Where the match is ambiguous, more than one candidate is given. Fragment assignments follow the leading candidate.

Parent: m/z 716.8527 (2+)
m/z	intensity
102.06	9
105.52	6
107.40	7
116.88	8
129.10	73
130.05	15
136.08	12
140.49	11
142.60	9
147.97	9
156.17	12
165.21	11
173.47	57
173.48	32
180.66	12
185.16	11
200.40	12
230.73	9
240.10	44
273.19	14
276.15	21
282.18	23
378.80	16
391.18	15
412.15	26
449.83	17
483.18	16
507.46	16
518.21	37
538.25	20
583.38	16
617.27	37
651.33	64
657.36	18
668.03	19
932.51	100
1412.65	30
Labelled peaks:
m/z 276.15: y2
m/z 391.18: y3
m/z 538.25: y4
m/z 651.33: y5
m/z 932.51: y8
m/z 130.05: y1-H2O
m/z 240.10: b2-H2O
m/z 412.15: b4-H2O
m/z 483.18: b5-H2O
m/z 102.06: a1
m/z 282.18: int. PAI
m/z 657.36: int. PAILFD
Best hit: EQGDAPAILFDKE
Certainty: 0.90
Modified residues: none
Formula: C63H97N15O23
Calculated mass: 1431.6882 Da
Protein match: HLA class II histocompatibility antigen, DM alpha chain (HLA-DMA, P28067)
Protein positions: 91-103
Protein's organism: Homo sapiens
Neutral mass: 1431.691 Da
Stretches of unproven order: E1-A5, P6-I8, K12-E13

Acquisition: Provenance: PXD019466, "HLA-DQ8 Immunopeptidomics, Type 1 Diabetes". The analysed material came from Homo sapiens. Experimental condition: material: B lymphoblastoid cells (EBV-transformed), HLA-DQ8 immunopurified peptides; extract: anti-HLA-DQ immunoaffinity, acid elution. Prep note: protease digestion skipped. For these measurements the instrument was Orbitrap Fusion.